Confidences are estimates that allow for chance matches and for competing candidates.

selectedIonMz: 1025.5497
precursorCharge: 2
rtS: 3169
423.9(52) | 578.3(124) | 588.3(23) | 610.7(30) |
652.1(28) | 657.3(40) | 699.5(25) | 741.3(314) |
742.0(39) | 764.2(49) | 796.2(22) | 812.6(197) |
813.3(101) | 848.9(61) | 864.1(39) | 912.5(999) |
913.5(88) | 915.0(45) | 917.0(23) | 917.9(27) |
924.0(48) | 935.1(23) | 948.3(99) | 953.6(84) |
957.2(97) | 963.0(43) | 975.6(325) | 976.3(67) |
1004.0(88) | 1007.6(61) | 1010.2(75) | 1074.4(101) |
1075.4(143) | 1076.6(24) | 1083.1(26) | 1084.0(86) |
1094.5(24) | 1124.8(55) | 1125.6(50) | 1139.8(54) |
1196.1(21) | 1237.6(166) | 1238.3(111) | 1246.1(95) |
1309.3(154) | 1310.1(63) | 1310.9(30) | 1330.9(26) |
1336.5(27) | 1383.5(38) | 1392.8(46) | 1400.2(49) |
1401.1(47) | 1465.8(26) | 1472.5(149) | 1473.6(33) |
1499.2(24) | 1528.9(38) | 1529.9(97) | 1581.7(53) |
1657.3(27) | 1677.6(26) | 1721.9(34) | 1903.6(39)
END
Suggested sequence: LIPQVVYYVYAYGQM[Oxidation]VK [very high, 99%]
Theoretical neutral mass: 2049.0645 Da; Intensity explained: 58%; Protein's organism: Trichococcus patagoniensis; Precursor neutral mass: 2049.085 Da; Stretches of unproven order: Q4-Y7, Q14-K17
Fragment matches: 578.3 (y5), 741.3 (y6), 796.2 (b7-17), 812.6 (y7), 813.3 (b7), 864.1 (y14(2+)), 912.5 (y15(2+)), 948.3 (a8), 975.6 (y8), 976.3 (b8), 1074.4 (y9), 1075.4 (b9), 1076.6 (b9+i), 1237.6 (y10), 1383.5 (y11-17), 1472.5 (b12), 1473.6 (b12+i), 1529.9 (b13), 1581.7 (y13-17)

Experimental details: The sample is from Trichococcus patagoniensis. Experimental condition: strain: DSM 18806T; material: cells; treatment: growth at 30 °C; extract: French press lysate, in-gel tryptic digest; fraction: gel slice b. enzyme=trypsin. Instrument: LTQ Orbitrap, CID. MS2 resolution: low (0.5 m/z tolerance).